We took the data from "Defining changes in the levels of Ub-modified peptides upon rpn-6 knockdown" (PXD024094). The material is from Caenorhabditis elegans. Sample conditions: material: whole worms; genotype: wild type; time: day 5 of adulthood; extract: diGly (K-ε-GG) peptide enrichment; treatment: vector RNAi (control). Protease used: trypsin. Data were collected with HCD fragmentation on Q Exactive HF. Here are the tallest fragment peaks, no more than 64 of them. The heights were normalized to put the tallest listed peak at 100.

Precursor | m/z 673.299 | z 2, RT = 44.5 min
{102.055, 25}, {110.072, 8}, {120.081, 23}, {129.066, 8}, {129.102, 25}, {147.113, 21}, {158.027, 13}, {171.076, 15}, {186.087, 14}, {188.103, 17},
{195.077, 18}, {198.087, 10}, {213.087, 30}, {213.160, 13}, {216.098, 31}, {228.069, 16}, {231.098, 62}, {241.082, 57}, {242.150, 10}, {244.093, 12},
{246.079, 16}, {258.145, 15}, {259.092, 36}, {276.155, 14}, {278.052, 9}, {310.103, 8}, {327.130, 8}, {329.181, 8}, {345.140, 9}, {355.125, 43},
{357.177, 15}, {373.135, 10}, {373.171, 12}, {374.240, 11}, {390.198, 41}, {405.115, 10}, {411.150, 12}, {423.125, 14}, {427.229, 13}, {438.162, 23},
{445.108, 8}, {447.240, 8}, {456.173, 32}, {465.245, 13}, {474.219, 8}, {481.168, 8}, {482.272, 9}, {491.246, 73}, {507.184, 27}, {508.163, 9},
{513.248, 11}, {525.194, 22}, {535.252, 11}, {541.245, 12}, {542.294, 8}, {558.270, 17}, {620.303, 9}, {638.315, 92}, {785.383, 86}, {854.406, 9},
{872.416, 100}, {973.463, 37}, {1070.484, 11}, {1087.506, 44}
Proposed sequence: EENTSFFTNEK
Estimated confidence: secure, 99%
Calculated monoisotopic mass: 1344.5834 Da
Explained intensity: 69%
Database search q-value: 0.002
Order taken from the database: none
Explained peaks:
872.416  y7
638.315  y5
785.383  y6
491.246  y4
231.098  a2
241.082  b2-18
1087.506  y9
355.125  b3-18
390.198  y3
973.463  y8
259.092  b2
456.173  b4-18
216.098  internal NT
102.055  a1
129.102  y1-18
120.081  Imm-F
147.113  y1
188.103  internal NT-28
258.145  y2-18
276.155  y2
244.093  internal EN
373.171  y3-17
1070.484  y9-17
535.252  y9-18^2
198.087  internal NT-18
373.135  b3
345.140  a3
854.406  y7-18
620.303  y5-18
474.219  y4-17